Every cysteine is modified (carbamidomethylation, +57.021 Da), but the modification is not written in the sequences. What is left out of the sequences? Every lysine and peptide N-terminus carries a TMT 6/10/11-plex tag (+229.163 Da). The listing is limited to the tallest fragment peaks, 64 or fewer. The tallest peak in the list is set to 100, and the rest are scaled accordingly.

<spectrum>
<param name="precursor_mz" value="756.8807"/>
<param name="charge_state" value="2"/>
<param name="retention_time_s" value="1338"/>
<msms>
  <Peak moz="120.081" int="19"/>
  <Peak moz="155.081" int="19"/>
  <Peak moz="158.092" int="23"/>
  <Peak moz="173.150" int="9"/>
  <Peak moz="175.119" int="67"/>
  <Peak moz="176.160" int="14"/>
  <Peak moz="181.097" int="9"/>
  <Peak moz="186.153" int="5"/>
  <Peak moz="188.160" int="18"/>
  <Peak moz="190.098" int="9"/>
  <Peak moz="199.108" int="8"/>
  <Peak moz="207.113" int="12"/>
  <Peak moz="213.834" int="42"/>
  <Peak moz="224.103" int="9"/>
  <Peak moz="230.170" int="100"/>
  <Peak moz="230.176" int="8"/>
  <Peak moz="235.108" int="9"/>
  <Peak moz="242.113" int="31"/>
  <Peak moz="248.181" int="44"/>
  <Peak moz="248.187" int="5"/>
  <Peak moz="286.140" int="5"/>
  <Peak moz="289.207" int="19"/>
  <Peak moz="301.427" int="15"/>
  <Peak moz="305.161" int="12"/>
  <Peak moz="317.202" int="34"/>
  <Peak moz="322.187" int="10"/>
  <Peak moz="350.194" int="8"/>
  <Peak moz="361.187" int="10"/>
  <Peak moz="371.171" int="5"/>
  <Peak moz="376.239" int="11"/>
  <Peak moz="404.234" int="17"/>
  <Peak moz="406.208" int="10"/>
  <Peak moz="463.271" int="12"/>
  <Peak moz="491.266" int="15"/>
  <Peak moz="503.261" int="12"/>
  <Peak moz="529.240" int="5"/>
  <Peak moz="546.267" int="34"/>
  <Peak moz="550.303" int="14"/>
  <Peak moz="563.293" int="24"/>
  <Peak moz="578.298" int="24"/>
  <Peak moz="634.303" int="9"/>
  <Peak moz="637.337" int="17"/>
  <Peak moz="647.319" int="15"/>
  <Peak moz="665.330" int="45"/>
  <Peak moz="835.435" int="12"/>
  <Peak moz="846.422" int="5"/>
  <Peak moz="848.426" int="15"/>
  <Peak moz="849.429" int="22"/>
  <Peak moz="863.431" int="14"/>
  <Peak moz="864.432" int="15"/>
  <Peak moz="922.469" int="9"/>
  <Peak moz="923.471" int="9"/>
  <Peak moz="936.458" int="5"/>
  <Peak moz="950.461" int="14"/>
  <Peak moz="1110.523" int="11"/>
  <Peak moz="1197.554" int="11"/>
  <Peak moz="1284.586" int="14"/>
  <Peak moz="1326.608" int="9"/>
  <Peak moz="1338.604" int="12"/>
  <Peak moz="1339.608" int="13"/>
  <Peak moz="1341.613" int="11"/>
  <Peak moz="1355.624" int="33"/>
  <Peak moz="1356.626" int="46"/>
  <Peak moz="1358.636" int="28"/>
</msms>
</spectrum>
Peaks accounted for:
m/z 175.12: y1 +R
m/z 322.19: y2 +F
m/z 563.29: y5 +PGS
m/z 848.43: y8 +PTS
m/z 317.20: b1 +S
m/z 404.23: b2 +S
m/z 491.27: b3 +S
m/z 578.30: b4 +S
m/z 665.33: b5 +S
m/z 863.43: b7 +PT
m/z 950.46: b8 +S
m/z 158.09: y1-NH3
m/z 305.16: y2-NH3
m/z 546.27: y5-NH3
m/z 647.32: b5-H2O
m/z 289.21: a1
m/z 376.24: a2
m/z 463.27: a3
m/z 550.30: a4
m/z 637.34: a5
m/z 835.44: a7
m/z 922.47: a8
m/z 224.10: SPG-H2O internal
m/z 242.11: SPG internal
m/z 286.14: SPT internal
m/z 120.08: F immonium
m/z 230.17: cleaved tag
m/z 864.43: b7 M+1
m/z 923.47: a8 M+1
Best candidate: SSSSSPTSPGSFR
Confidence in the match: confident
Calculated mass: 1511.7419 Da; Precursor error: +3.3 ppm; Matched intensity: 56%; Bond coverage: 9 of 12; Precursor neutral mass: 1511.747 Da

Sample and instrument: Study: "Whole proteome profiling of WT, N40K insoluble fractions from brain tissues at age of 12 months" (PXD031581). The sample is from Mus musculus. The sample: run type: fraction series; material: hippocampus; time: 12 months of age; extract: RIPA-insoluble fraction (8 M urea, 2% SDS); tmt mix: wild type and N40K transgenic; fraction: 30. Digest: trypsin. How were the spectra acquired? On Q Exactive HF, using HCD.